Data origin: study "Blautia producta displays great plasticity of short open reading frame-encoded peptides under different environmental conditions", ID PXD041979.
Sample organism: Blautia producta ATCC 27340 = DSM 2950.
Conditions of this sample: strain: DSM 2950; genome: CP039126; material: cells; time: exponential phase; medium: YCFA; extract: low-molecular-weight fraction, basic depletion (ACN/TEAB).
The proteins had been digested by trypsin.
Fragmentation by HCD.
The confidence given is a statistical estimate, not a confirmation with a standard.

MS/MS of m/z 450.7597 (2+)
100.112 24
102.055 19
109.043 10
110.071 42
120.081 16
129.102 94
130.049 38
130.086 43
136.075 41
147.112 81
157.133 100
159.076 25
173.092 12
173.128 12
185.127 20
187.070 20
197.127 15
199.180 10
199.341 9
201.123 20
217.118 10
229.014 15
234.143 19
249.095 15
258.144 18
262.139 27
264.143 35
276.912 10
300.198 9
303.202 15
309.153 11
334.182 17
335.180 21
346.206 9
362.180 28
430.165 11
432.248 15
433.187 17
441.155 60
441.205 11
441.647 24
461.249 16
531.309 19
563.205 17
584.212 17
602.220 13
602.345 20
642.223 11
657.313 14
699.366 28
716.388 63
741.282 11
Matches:
  ALNAVEGVK [almost certain, 99%]
Modified residues: none | Formula: C39H69N11O13 | Monoisotopic mass: 899.5076 Da | Backbone bonds with an ion: 6 of 8 | Neutral mass: 899.505 Da | Order not shown by the fragments: A1-L2, G7-V8
Fragment assignments:
102.055	imm E
129.102	y1-H2O
130.086	y1-NH3
147.112	y1
157.133	a2
185.127	b2
303.202	y3
432.248	y4
531.309	y5
602.345	y6
699.366	y7-NH3
716.388	y7